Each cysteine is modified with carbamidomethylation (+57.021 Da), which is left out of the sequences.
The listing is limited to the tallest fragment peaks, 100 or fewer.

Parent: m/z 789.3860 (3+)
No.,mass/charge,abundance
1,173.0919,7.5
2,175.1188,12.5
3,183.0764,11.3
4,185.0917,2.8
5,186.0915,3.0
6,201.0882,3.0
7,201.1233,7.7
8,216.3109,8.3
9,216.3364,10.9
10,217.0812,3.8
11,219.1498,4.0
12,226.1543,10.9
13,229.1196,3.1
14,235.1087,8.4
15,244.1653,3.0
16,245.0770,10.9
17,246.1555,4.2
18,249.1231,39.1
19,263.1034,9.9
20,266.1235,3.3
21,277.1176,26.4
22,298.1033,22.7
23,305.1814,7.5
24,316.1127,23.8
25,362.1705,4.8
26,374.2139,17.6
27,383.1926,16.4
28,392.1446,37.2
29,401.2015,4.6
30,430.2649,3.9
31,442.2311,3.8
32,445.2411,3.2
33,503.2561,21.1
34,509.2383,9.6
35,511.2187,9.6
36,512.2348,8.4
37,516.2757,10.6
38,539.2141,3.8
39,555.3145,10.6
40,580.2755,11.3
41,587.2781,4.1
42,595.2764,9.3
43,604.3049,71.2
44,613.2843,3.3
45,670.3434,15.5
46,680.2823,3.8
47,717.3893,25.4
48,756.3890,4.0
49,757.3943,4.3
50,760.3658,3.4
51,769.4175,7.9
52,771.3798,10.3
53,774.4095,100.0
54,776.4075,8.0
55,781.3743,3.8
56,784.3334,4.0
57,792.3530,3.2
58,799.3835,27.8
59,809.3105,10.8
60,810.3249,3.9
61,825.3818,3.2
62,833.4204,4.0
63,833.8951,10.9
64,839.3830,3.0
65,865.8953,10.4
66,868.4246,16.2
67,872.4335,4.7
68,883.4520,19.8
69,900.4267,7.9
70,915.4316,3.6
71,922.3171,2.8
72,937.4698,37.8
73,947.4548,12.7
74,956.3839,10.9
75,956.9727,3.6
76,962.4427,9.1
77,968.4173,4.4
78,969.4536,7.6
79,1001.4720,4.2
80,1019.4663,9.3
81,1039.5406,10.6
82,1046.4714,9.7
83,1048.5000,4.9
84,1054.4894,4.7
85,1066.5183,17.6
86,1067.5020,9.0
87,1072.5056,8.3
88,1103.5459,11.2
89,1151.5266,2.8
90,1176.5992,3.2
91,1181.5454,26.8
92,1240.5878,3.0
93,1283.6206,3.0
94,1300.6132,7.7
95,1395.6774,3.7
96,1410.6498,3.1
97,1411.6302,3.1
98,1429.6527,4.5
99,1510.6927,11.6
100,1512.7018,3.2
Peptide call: EADITTPKN[Deamidated]TIDEYGLTEQAR [0.98]
Modifications: deamidation on N9
Molecular formula: C100H160N26O40
Calculated mass: 2365.1285 Da
Intensity explained: 52%
Bonds covered: 16 of 20
From protein: Levansucrase (ftf, P11701)
Position in protein: 138-158
Ions assigned:
774.4095,y7
604.3049,y5
937.4698,y8
1181.5454,y10
717.3893,y6
316.1127,b3
298.1033,b3-H2O
503.2561,y4
1066.5183,y9
374.2139,y3
868.4246,y15²⁺
670.3434,int(PKN[Deamidated]TID)
175.1188,y1
1510.6927,y13
183.0764,b2-H2O
245.0770,int(DE)
226.1543,int(PK)
555.3145,int(PKN[Deamidated]TI)
512.2348,b5-H2O
1072.5056,b10
1300.6132,b12
201.1233,int(DI-CO)
173.0919,a2
1048.5000,y9-H2O
1054.4894,b10-H2O
401.2015,int(ADIT)
1429.6527,b13
757.3943,y7-NH3
246.1555,y2
587.2781,y5-NH3
756.3890,y7-H2O
442.2311,int(TPKN[Deamidated])
217.0812,int(N[Deamidated]T)
1395.6774,y12
613.2843,b6-H2O
825.3818,b15²⁺
229.1196,int(DI)
201.0882,b2

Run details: Derived from Streptococcus mutans serotype C. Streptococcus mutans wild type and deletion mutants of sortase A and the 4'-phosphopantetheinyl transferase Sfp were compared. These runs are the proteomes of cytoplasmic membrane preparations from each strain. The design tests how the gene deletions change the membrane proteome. Experimental condition: material: cytoplasmic membrane; medium: Terleckyj defined medium; genotype: sfp deletion. The enzyme used for digestion was trypsin. The measurements were made on Q Exactive HF.